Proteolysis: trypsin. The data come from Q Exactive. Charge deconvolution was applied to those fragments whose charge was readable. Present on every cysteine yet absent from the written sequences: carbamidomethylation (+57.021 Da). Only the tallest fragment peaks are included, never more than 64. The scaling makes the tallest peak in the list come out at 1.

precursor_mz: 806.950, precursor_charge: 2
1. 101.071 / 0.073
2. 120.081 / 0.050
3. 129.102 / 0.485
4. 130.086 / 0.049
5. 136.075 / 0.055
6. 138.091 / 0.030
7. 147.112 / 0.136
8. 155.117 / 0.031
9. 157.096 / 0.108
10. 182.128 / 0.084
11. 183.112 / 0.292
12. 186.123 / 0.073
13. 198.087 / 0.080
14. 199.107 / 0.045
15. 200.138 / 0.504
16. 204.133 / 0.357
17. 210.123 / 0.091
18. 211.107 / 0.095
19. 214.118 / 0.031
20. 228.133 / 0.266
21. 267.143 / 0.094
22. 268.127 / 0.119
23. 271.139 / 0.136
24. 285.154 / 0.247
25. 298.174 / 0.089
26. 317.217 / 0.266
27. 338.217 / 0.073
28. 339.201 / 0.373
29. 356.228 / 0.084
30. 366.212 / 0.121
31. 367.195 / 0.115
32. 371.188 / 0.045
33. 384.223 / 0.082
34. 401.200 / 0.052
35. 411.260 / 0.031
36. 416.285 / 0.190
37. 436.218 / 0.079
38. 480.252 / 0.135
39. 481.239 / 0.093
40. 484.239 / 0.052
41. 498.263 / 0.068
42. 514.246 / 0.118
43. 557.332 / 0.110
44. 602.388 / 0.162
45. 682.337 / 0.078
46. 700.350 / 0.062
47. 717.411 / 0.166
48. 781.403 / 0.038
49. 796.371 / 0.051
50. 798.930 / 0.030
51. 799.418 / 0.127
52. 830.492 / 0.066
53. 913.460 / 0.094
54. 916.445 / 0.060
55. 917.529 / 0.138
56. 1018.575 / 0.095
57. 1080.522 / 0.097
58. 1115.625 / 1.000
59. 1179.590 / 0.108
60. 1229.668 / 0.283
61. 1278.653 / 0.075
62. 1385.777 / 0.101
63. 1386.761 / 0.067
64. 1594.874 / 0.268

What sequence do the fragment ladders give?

Precursor: m/z 806.950; charge: 2+; neutral mass: 1611.885 Da.

y ions, from the C-terminus, starting at water plus a proton (19.018):
y1 147.112: +128.094 = K
y2 204.133: +57.021 = G
y3 317.217: +113.084 = L/I
y4 416.285: +99.068 = V
y6 602.388: +186.103 = tentatively S + V, order unknown
y7 717.411: +115.023 = D
y8 830.492: +113.081 = L/I
y9 917.529: +87.037 = S
y10 1018.575: +101.046 = T
y11 1115.625: +97.050 = P
y12 1229.668: +114.043 = N
Going from the last y ion to the whole peptide (MH+): 383.22 = a gap, not read here

b ladder, read from the N-terminal end, beginning with a proton (1.007):
b2 228.133: +227.126 = tentatively A + R, or L/I + N, or Q + V, order unknown
b3 285.154: +57.021 = G
b4 384.223: +99.069 = V
b5 498.263: +114.040 = N

Reading, N- to C-terminus: [gap 227.126]GVNPTSLD[gap 186.103]VLGK (unresolved stretches are given as masses). Any L could be I.

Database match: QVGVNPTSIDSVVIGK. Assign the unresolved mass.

The gap of 227.126 is QV, calculated 227.127.
The gap of 186.103 is SV, calculated 186.100.
The whole peptide comes to 1611.883 Da, against 1611.885 measured.

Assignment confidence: secure
Marked peaks: y11 = 1115.625, a2 = 200.138, y1-H2O = 129.102, y2 = 204.133, y12 = 1229.668, y3 = 317.217, b2 = 228.133, b3 = 285.154, y4 = 416.285, y7 = 717.411, y6 = 602.388, y9 = 917.529, y1 = 147.112, int GVN = 271.139, b5-H2O = 480.252, b4-H2O = 366.212, b3-NH3 = 268.127, int PTSID = 514.246, b4-NH3 = 367.195, int VG = 157.096, b12-H2O = 1179.590, b11-H2O = 1080.522, b2-NH3 = 211.107, y10 = 1018.575, b3-H2O = 267.143, b5-NH3 = 481.239, b2-H2O = 210.123, a4 = 356.228, b4 = 384.223, b13-H2O = 1278.653, y2-H2O = 186.123, a1 = 101.071, b5 = 498.263, y8 = 830.492, int DSVV = 401.200, y1-NH3 = 130.086, int PT = 199.107, int VN = 214.118